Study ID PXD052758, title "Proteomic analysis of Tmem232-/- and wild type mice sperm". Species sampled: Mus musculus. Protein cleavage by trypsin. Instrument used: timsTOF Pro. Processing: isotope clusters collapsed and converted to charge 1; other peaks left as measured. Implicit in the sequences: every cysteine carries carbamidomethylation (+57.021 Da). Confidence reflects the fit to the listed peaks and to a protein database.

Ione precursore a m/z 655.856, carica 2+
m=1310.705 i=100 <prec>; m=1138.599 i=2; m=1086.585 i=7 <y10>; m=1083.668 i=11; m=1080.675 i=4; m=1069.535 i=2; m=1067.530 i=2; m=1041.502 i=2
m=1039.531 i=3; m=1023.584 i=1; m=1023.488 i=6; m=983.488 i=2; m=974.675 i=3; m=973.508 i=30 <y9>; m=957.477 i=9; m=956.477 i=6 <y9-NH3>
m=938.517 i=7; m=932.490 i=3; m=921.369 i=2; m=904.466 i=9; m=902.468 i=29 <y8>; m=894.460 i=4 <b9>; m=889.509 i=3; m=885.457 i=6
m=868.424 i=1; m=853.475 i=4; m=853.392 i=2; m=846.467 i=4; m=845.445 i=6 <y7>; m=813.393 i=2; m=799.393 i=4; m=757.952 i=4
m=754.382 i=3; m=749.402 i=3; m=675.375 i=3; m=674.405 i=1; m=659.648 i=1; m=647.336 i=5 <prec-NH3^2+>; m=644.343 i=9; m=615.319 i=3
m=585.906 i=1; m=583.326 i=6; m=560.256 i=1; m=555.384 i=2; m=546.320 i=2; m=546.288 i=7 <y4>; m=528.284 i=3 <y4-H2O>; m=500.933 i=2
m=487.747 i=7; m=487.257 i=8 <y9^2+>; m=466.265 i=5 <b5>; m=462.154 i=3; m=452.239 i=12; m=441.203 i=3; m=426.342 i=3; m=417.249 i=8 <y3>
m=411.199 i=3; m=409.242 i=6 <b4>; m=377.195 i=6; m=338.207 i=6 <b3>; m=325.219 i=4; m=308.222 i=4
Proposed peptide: [-17.0265]-QLIAGGNKEELR [almost certain]
PTMs: cyclisation to pyroglutamate on the N-terminus
Elemental formula: C56H95N17O19
Calculated mass: 1309.6990 Da
Share of listed intensity explained: 56%
Neutral mass: 1309.697 Da